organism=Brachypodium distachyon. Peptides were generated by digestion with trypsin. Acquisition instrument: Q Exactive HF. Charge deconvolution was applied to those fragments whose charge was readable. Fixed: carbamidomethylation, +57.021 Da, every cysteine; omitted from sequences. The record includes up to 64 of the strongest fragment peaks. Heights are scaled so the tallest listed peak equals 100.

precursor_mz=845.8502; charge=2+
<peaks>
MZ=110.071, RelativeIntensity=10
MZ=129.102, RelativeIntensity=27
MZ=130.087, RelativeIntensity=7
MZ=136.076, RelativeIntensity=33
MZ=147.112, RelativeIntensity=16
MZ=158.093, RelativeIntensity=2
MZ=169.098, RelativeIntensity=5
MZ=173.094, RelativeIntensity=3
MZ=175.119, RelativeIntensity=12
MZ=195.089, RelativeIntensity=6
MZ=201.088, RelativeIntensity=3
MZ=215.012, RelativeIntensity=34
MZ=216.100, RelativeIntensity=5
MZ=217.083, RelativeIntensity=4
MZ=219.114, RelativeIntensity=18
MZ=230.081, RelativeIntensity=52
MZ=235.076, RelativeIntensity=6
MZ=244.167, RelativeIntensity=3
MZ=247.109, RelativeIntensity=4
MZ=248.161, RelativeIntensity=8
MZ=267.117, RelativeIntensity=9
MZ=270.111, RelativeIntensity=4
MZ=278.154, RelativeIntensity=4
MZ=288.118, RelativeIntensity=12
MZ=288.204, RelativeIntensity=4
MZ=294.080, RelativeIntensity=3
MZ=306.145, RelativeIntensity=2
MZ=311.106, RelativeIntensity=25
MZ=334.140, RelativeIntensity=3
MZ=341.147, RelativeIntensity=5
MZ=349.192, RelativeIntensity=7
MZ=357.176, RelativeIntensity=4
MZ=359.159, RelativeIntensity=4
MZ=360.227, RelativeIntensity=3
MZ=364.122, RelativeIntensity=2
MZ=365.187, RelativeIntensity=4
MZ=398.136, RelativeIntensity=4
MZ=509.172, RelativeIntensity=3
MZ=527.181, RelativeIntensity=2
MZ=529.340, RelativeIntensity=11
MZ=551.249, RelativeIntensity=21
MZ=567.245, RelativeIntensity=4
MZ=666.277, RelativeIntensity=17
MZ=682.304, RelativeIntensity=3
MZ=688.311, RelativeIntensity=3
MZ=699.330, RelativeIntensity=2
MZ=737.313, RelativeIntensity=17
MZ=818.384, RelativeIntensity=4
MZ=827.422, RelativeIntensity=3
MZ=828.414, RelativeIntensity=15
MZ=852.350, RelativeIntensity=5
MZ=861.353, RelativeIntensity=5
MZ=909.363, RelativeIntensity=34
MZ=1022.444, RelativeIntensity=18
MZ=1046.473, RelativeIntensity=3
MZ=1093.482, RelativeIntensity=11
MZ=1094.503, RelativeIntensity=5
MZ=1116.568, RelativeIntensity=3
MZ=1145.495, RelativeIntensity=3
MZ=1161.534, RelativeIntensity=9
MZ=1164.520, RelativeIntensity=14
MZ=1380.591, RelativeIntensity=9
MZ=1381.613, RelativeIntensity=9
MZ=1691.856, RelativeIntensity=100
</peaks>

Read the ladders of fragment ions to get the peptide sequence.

With a charge of 2+, the precursor at m/z 845.8502 amounts to 1689.686 Da as a neutral molecule.

From a start of water plus a proton (19.018), the y ions read from the C-terminal end:
y1 147.112: +128.094 = K
y2 278.154: +131.042 = M
y3 349.192: +71.038 = A
y5 551.249: +202.057 = perhaps D + S (order unknown)
y6 666.277: +115.028 = possibly D
y7 737.313: +71.036 = A
y8 852.350: +115.037 = D
y9 909.363: +57.013 = G
y10 1022.444: +113.081 = L/I
y11 1093.482: +71.038 = A
y12 1164.520: +71.038 = A
y14 1380.591: +216.071 = perhaps D + T, or E + S (order unknown)
End of the y ladder to MH+: 310.10 = perhaps M(+15.99) + Y (order unknown)

Stepping through the b ions from the N-terminus, beginning from a proton (1.007):
b2 311.106: +310.099 = perhaps M(+15.99) + Y (order unknown)
b3 398.136: +87.030 = S
b4 527.181: +129.045 = E

What the steps support is <gap 310.099>SEAALGDA<gap 115.028><gap 202.057>AMK; they leave the rest open. L = Leu or Ile.

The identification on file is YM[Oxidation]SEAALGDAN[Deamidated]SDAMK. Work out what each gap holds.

Gap 310.099 -> YM[Oxidation] (310.099)
Gap 115.028 -> N[Deamidated] (115.027)
Gap 202.057 -> SD (202.059)
The whole peptide comes to 1689.686 Da, against 1689.686 measured.

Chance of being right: 99%
Peak labels: y9 = 909.36, imm(Y) = 136.08, y1-H2O = 129.10, b2 = 311.11, y5 = 551.25, y10 = 1022.44, y6 = 666.28, y7 = 737.31, y1 = 147.11, y12 = 1164.52, int(SEA) = 288.12, y11 = 1093.48, y14 = 1380.59, y1-NH3 = 130.09, y3 = 349.19, y8 = 852.35, b2-CH4SO = 247.11, y2 = 278.15, b3 = 398.14, int(ALGD) = 357.18, int(SEAA) = 359.16, b3-CH4SO = 334.14, b4-H2O = 509.17, b4 = 527.18